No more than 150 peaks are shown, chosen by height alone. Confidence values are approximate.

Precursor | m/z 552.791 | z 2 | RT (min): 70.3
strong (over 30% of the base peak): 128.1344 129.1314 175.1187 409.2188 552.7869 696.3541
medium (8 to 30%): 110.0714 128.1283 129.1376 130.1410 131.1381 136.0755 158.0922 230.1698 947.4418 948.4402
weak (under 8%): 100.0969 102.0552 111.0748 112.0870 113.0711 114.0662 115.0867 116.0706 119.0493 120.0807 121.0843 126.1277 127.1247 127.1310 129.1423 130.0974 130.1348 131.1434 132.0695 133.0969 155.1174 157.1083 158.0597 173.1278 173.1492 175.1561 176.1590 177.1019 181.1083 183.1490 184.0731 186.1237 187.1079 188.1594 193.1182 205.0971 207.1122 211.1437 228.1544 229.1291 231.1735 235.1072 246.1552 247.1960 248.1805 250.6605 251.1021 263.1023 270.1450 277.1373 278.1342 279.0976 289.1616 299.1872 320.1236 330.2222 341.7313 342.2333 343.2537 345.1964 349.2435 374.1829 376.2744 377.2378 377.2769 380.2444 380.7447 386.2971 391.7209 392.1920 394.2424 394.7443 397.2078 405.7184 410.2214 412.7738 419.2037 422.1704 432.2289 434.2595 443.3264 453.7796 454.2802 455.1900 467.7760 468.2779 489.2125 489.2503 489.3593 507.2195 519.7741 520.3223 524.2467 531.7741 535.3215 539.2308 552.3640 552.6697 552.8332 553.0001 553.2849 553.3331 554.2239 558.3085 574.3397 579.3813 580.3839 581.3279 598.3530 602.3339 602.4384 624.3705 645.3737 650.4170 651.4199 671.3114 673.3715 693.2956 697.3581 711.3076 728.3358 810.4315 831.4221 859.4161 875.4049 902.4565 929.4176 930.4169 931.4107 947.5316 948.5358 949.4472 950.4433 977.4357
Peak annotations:
- y1 +R, 175.1187
- y2 +A, 246.1552
- y3 +Y, 409.2188
- y4 +D, 524.2467
- y5 +F, 671.3114
- y6 +G, 728.3358
- b1 +[TMT6plex]-F, 377.2378
- b2 +G, 434.2595
- b3 +F, 581.3279
- b4 +D, 696.3541
- b5 +Y, 859.4161
- y1-H2O, 157.1083
- y1-NH3, 158.0922
- y2-NH3, 229.1291
- y3-NH3, 392.1920
- y4-NH3, 507.2195
- y6-NH3, 711.3076
- a1, 349.2435
- a5, 831.4221
- parent(2+), 552.7869
- internal GF-CO, 177.1019
- internal GF, 205.0971
- internal YA-CO, 207.1122
- internal YA, 235.1072
- internal DY-CO, 251.1021
- internal FD, 263.1023
- internal DY, 279.0976
- internal GFD, 320.1236
- imm R-NH3, 112.0870
- imm F, 120.0807
- imm Y, 136.0755
- whole tag, 230.1698
- reporter ion, 126.1277
- reporter ion, 127.1247
- reporter ion, 127.1310
- reporter ion, 128.1283
- reporter ion, 128.1344
- reporter ion, 129.1314
- reporter ion, 129.1376
- reporter ion, 129.1423
- reporter ion, 130.1348
- reporter ion, 130.1410
- reporter ion, 131.1381
- reporter ion, 131.1434
- imm F 13C, 121.0843
- whole tag 13C, 231.1735
- y3 13C, 410.2214
- parent(2+) 13C, 553.2849
- b4 13C, 697.3581
Leading candidate: [TMT6plex]-FGFDYAR (0.99)
Molecular formula: C50[13C]4H74N11[15N]O13 | Cleavages seen: 6 of 6 | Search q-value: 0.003 | Protein: AP2 domain transcription factor AP2-O2, putative (PF3D7_0516800, Q8I3U0) | Species: Plasmodium falciparum | Cleavage: one end was not made by the enzyme

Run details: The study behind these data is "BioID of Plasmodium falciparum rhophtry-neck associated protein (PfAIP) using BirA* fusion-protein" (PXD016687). Sample source (organism): Plasmodium falciparum. Conditions of this sample: material: schizont-infected erythrocytes; genotype: PfAIP-2xFKBP-GFP with mCherry-FRB-BirA* ligase; extract: streptavidin enrichment of biotinylated proteins; method: TMT labelling, nanoLC-MS/MS Q Exactive Plus, positive DDA; mixed samples: rapalog-treated and untreated. Protease for the digest: trypsin.